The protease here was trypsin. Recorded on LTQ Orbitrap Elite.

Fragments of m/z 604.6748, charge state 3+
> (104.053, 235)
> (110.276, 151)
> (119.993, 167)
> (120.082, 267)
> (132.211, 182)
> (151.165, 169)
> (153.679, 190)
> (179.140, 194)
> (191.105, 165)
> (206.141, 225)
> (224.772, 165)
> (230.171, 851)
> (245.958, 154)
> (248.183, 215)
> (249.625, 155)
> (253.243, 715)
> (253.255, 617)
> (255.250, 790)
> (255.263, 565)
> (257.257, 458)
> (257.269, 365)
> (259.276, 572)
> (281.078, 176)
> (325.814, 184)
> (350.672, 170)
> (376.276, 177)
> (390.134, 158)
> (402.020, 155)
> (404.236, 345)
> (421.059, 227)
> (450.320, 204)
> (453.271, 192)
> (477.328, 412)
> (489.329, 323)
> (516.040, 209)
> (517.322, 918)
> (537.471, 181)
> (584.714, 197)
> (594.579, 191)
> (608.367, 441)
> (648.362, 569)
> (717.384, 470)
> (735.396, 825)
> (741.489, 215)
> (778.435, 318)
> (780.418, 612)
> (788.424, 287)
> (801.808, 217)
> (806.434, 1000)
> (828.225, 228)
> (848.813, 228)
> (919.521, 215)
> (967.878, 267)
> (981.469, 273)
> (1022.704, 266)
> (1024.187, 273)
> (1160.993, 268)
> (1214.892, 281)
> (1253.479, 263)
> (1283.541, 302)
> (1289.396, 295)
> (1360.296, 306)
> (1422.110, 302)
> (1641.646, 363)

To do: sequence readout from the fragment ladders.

The precursor ion (m/z 604.6748, charge 3+) has a neutral mass of 1811.003 Da.

y series, read from the C-terminus, starting from water plus a proton (19.018):
y1 376.276: +357.258 = K(+229.16)
y2 477.328: +101.052 = T
y3 608.367: +131.039 = M
y5 780.418: +172.051 = possibly D + G (order not shown)
MH+ minus the last y ion: 1031.59 = a gap that this step does not resolve

b series, N-terminal end first, starting from the mass of a proton (1.007):
b2 404.236: +403.229 = maybe S + S, after taking off the terminal +229.16
b3 517.322: +113.086 = L/I
b4 648.362: +131.040 = M
b5 735.396: +87.034 = S
b6 806.434: +71.038 = A
b7 919.521: +113.087 = L/I

b 919.521 plus y 780.418 differs from the neutral mass plus two protons by 113.08 = L/I

What the steps support is [gap 403.229]LMSALL[gap 172.051]MTK[TMT6plex]; they leave the rest open. Mass does not tell L from I, so L stands for either.

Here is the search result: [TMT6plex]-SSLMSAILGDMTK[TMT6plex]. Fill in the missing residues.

403.229 Da is [TMT6plex]-SS, whose residues add up to 403.227.
172.051 Da is GD, whose residues add up to 172.048.
The peptide's calculated mass is 1810.994 Da.

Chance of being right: 0.99
Interpreted peaks:
b6	806.434
b3	517.322
intact tag	230.171
b5	735.396
y5	780.418
b4	648.362
b5-18	717.384
y3	608.367
y2	477.328
b2	404.236
a3	489.329
a6	778.435
b6-18	788.424
M immonium	104.053
b7	919.521
y1	376.276